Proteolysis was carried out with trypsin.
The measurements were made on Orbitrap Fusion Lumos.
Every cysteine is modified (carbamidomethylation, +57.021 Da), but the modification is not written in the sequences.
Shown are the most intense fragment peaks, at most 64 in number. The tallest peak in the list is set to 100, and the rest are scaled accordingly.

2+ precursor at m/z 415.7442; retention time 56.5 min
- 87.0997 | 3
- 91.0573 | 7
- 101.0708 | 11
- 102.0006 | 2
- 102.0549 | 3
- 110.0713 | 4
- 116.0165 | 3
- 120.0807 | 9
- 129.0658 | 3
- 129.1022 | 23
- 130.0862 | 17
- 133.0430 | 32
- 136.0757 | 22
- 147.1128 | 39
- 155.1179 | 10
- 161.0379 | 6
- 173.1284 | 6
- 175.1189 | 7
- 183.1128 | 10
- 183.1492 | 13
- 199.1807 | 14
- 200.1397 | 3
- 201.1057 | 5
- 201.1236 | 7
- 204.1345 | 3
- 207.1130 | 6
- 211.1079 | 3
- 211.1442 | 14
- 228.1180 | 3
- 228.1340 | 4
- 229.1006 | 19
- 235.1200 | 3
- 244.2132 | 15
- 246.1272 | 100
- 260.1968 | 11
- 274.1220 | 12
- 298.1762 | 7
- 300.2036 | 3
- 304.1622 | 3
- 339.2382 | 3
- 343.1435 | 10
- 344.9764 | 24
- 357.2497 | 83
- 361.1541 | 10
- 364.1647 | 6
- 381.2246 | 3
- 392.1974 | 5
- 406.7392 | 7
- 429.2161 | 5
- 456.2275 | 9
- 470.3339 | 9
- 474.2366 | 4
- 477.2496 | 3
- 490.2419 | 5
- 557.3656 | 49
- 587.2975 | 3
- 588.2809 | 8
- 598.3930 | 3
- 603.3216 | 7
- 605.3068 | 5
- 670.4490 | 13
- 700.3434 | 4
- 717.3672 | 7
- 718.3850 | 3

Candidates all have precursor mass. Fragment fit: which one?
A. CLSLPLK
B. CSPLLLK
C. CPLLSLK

Choose A, CLSLPLK.

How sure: 0.99
Explained peaks: {"a2": 246.1272, "y3": 357.2497, "y5": 557.3656, "y1": 147.1128, "a1": 133.0430, "y1-H2O": 129.1022, "y1-NH3": 130.0862, "LP internal": 211.1442, "LP-CO internal": 183.1492, "y6": 670.4490, "b2": 274.1220, "y2": 260.1968, "LS-H2O internal": 183.1128, "b3-H2O": 343.1435, "b3": 361.1541, "b4-H2O": 456.2275, "y4": 470.3339, "precursor-H2O++": 406.7392, "SLP internal": 298.1762, "LS internal": 201.1236, "LS-CO internal": 173.1284, "b4": 474.2366, "y3-H2O": 339.2382}